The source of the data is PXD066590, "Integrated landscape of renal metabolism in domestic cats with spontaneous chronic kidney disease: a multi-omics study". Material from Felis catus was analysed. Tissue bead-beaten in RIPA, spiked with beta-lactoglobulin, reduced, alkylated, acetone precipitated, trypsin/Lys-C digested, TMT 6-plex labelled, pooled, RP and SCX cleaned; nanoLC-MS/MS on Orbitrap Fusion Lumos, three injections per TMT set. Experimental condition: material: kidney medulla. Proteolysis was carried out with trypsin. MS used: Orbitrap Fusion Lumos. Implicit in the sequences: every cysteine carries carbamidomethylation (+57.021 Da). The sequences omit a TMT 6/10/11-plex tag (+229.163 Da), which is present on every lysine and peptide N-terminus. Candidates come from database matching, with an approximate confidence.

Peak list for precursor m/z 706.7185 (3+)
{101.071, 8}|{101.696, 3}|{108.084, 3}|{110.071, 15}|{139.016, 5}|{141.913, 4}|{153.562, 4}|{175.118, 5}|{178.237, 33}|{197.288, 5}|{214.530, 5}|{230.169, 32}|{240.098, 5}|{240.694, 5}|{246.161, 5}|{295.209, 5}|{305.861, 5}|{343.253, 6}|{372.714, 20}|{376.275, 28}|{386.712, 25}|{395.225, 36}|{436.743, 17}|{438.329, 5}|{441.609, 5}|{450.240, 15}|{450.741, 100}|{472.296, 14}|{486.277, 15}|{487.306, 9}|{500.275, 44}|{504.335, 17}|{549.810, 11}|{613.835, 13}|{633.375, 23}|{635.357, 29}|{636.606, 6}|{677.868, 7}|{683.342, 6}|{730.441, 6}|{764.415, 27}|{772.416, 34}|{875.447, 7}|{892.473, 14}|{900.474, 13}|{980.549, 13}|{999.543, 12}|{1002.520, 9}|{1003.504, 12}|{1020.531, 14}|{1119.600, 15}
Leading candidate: LEYHQVVQQMEQK (firm)
Elemental formula: C88[13C]8H154N22[15N]2O27S | Calculated monoisotopic mass: 2117.1345 Da | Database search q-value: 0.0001 | Observed mass: 2117.134 Da | Stretches of unproven order: none
Ion assignments:
ion	m/z
imm(Q)	101.071
imm(H)	110.071
cleaved tag	230.169
b1	343.253
y1	376.275
b4++	386.712
b5++	450.741
b2	472.296
y2-NH3	487.306
b6++	500.275
y2	504.335
b7++	549.810
b8++	613.835
y3	633.375
b3	635.357
b9++	677.868
y4	764.415
b4	772.416
y5-NH3	875.447
y5	892.473
b5	900.474
b6	999.543
y6-H2O	1002.520
y6-NH3	1003.504
y6	1020.531
y7	1119.600